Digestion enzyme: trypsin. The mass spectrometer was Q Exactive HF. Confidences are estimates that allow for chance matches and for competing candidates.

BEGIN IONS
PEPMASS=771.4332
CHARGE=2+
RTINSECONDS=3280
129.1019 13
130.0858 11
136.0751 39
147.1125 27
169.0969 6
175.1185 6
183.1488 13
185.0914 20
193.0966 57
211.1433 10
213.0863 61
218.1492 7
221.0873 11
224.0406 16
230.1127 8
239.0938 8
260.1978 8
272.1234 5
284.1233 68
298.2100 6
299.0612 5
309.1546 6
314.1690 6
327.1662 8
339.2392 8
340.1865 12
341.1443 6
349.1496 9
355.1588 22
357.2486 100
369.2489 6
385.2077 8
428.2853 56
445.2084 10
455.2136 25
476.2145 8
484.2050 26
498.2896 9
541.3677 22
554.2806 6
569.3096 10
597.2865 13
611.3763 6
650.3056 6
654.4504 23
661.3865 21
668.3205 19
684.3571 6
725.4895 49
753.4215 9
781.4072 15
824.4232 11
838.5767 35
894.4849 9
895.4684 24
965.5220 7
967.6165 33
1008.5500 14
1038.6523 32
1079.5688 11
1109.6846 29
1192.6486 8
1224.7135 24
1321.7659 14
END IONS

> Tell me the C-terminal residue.
That is lysine (K).

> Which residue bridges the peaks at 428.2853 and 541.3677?
Gap: 113.0824 | Match: leucine or isoleucine (L/I) | Residue mass: 113.0841

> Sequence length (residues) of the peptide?
Residues: 15.

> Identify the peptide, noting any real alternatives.
#1 GYPDAAELALLAPLK (99%)

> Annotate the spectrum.
357.2486	y3
284.1233	internal-PDA
213.0863	internal-PD
193.0966	a2
428.2853	y4
725.4895	y7
136.0751	immonium Y
838.5767	y8
967.6165	y9
1038.6523	y10
1109.6846	y11
147.1125	y1
484.2050	internal-PDAAE
1224.7135	y12
654.4504	y6
541.3677	y5
355.1588	internal-PDAA
661.3865	y13²⁺
185.0914	internal-PD-CO
1321.7659	y13
597.2865	internal-PDAAEL
129.1019	y1-H2O
183.1488	internal-PL-CO
130.0858	y1-NH3
211.1433	internal-PL
385.2077	internal-AAEL
339.2392	y3-H2O
260.1978	y2
369.2489	internal-ALLA
298.2100	internal-LAL
314.1690	internal-AEL
169.0969	internal-AP
272.1234	internal-AAE
Probable second peptide in the scan: QGYLAIAPELYFR, 2+, precursor 770.91. Ions: y1 175.1185, b3 349.1496, y6 824.4232, y7 895.4684, y8 1008.5500